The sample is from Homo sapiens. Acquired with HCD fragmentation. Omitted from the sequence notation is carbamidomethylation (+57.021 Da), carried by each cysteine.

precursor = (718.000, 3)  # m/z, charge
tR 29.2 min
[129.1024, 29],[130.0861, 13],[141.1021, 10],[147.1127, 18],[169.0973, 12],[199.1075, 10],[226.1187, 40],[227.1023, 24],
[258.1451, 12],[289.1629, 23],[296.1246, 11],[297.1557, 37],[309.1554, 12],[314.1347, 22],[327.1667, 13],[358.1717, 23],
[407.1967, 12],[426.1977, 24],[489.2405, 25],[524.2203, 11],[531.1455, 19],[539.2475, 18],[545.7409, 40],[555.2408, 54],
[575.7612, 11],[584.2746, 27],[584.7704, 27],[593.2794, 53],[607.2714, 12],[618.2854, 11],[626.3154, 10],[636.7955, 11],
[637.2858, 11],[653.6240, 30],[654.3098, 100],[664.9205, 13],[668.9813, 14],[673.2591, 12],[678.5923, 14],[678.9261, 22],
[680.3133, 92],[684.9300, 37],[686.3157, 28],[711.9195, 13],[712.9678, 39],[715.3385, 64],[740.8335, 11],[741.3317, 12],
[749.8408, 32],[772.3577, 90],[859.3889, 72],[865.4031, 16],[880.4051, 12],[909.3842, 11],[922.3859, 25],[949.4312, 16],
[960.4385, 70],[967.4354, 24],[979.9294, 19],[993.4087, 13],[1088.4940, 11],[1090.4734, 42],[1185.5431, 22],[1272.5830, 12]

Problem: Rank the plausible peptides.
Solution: PAQEEVPESPQTSGPEAENR, almost certain, 99%

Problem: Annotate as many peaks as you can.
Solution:
m/z 141.1021: a2
m/z 169.0973: b2
m/z 199.1075: internal PE-CO
m/z 226.1187: internal PQ
m/z 227.1023: internal PE
m/z 289.1629: y2
m/z 296.1246: internal PES-H2O
m/z 297.1557: b3
m/z 309.1554: internal PQT-H2O
m/z 314.1347: internal PES
m/z 327.1667: internal PQT
m/z 358.1717: y6²⁺
m/z 426.1977: b4
m/z 489.2405: y4
m/z 539.2475: internal PESPQ
m/z 555.2408: b5
m/z 584.2746: y11-H2O²⁺
m/z 584.7704: y11-NH3²⁺
m/z 593.2794: y11²⁺
m/z 618.2854: y5
m/z 626.3154: a6
m/z 636.7955: y12²⁺
m/z 637.2858: b6-NH3
m/z 654.3098: b6
m/z 715.3385: y6
m/z 740.8335: y14-H2O²⁺
m/z 741.3317: y14-NH3²⁺
m/z 749.8408: y14²⁺
m/z 772.3577: y7
m/z 859.3889: y8
m/z 880.4051: b8
m/z 949.4312: b9-H2O
m/z 960.4385: y9
m/z 967.4354: b9
m/z 1088.4940: y10
m/z 1185.5431: y11
m/z 1272.5830: y12

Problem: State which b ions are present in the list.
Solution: b2, b3, b4, b5, b6, b8 and b9.

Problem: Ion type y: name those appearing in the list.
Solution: y2, y4, y5, y6, y7, y8, y9, y10, y11, y12 and y14.

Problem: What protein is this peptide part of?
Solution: CapZ-interacting protein (RCSD1, Q6JBY9), residues 276 to 295.